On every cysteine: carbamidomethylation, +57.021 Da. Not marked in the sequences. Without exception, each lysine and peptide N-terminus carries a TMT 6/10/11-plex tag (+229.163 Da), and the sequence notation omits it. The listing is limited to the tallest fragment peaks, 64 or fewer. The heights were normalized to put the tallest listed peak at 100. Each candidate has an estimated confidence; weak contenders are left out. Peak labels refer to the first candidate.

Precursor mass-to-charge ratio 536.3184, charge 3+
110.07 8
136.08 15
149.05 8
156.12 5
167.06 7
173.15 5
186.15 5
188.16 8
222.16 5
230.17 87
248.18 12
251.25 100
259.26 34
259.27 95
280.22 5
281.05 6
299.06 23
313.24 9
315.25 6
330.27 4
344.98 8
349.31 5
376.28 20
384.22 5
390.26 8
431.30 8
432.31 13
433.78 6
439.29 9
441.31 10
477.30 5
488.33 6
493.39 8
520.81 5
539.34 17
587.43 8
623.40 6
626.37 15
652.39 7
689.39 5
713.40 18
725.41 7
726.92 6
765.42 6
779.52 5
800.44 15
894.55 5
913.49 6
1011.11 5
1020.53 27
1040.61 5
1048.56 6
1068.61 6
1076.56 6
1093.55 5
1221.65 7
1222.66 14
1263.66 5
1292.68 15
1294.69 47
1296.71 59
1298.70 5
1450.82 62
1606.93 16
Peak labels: whole tag at 230.17; y7 at 1020.53; y1 at 376.28; y4 at 713.40; y2 at 539.34; parent at 1606.93; immonium Y at 136.08; y5 at 800.44; y3 at 626.37; b1 at 587.43; b6 at 1068.61; a6 at 1040.61; a3 at 779.52; b4 at 894.55
What it could be: {"KGYSSSYK": 0.99}
Error: -0.1 ppm | Backbone bonds with an ion: 6 of 7 | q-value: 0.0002 | Neutral mass: 1605.933 Da | Order not shown by the fragments: G2-Y3

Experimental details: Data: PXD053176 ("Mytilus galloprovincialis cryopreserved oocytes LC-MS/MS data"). Sample source (organism): Mytilus galloprovincialis. The sample: material: oocytes; multiplexed conditions: seawater control, DMSO 1.5 M, ethylene glycol 1.5 M, each cryoprotectant with flash freezing or monitored slow freezing; fraction: 7. The protein sample was treated with trypsin for digestion. Instrument | LTQ Orbitrap Elite.